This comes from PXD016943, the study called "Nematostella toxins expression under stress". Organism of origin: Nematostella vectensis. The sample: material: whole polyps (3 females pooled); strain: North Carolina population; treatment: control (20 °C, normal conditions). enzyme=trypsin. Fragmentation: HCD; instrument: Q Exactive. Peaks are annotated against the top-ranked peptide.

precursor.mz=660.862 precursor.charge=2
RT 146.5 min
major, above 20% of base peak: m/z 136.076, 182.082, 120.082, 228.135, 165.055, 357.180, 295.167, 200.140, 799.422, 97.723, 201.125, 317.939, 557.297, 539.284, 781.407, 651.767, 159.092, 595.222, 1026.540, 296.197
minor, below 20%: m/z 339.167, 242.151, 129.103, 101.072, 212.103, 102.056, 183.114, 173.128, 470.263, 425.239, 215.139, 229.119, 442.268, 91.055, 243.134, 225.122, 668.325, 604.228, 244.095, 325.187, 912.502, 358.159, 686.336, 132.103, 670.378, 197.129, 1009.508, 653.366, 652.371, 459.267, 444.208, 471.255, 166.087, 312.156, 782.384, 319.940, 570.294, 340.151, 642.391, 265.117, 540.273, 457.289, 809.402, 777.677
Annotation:
182.08,y1
295.17,y2
201.13,b2
442.27,b4
557.30,b5
670.38,b6
799.42,b7
912.50,b8
1026.54,b9
183.11,b2-18
296.20,b3-18
425.24,b4-17
539.28,b5-18
540.27,b5-17
652.37,b6-18
781.41,b7-18
782.38,b7-17
1009.51,b9-17
173.13,a2
200.14,int LN-28
215.14,int IE-28
225.12,int IE-18
228.14,int LN
229.12,int DI
242.15,int LQ
243.13,int IE
244.10,int QD
357.18,int LQD
444.21,int SLQD
470.26,int LQDI
101.07,immonium Q
102.06,immonium E
136.08,immonium Y
Plausible peptides:
1. LSLQDIELNLY (99%)
Modified residues: none; Elemental formula: C60H97N13O20; Theoretical neutral mass: 1319.6973 Da; Share of listed intensity explained: 64%; Cleavages seen: 8 of 10; From protein: Death domain-containing protein (NEMVEDRAFT_v1g237924, A7RFT1); Organism: Nematostella vectensis; Termini: one end was not made by the enzyme; Order taken from the database: L1-S2, L3-Q4